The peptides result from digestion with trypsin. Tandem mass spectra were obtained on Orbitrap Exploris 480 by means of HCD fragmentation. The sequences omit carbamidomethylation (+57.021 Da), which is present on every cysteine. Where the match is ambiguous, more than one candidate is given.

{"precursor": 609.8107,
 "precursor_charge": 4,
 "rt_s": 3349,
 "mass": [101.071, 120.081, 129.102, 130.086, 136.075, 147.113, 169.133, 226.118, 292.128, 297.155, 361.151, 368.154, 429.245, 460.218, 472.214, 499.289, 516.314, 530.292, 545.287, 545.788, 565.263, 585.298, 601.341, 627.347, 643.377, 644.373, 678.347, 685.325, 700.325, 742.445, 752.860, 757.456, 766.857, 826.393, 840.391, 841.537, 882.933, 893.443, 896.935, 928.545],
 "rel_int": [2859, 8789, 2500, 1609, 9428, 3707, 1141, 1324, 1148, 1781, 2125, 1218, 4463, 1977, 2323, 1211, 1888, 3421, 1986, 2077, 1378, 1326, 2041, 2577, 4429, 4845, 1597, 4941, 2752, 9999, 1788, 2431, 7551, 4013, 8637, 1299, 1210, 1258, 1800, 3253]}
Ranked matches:
* AREDIDQQQREYFLQQQIK 99%
Formula: C105H166N32O35; Precursor error: -2.3 ppm; Matched intensity: 56%; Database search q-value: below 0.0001; Observed mass: 2435.214 Da; Order not fixed by the main ion series: A1-D4, Q7-E11, Q16-I18
What each peak is: {"immonium Q": 101.071, "immonium F": 120.081, "y1-H2O": 129.102, "y1-NH3": 130.086, "immonium Y": 136.075, "y1": 147.113, "b4": 472.214, "y4-NH3": 499.289, "y4": 516.314, "b5": 585.298, "y5-NH3": 627.347, "y5": 644.373, "b11²⁺": 685.325, "b6": 700.325, "y6": 757.456, "b12²⁺": 766.857, "b13²⁺": 840.391, "b14²⁺": 896.935}
Probable second peptide in the scan: GAYSVVITPQGK (2+, m/z 610.34): b3 292.128, y4 429.245, y5 530.292, y6 643.377, y7 742.445, y9 928.545